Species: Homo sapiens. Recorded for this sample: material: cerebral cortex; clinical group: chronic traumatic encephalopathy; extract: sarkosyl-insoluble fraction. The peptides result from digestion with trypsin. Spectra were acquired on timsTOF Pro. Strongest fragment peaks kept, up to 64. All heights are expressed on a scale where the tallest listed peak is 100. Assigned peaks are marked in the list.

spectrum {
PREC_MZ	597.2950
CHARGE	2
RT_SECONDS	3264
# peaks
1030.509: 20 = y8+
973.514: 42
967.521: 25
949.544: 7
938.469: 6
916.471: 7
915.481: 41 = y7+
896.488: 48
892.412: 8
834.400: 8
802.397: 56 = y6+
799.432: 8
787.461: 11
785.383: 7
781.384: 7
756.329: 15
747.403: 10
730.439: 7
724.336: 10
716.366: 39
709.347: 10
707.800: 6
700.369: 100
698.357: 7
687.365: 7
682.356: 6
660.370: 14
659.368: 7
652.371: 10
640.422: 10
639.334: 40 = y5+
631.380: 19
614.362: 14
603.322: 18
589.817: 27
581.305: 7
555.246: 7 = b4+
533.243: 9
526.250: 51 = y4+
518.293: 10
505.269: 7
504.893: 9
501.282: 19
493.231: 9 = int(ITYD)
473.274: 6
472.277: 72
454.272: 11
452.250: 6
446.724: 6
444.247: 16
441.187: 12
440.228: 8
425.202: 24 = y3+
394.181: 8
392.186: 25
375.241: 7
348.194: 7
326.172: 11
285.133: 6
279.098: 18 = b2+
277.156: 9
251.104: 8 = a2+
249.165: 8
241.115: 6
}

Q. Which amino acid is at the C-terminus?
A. K = lysine.

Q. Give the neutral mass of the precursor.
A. First m/z − 1.00728, then × 2: 1192.575 Da.

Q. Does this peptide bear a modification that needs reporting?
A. None to report.

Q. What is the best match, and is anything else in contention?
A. YDLYITYDK, 99%

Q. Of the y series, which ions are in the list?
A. y3, y4, y5, y6, y7 and y8.

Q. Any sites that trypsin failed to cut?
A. Zero missed sites.

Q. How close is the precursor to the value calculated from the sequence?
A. Referenced to the computed m/z of 597.2899, the error is +8.6 ppm.

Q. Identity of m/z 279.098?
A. m/z 279.098 is b2+: the first 2 residues (YD), charge 1+.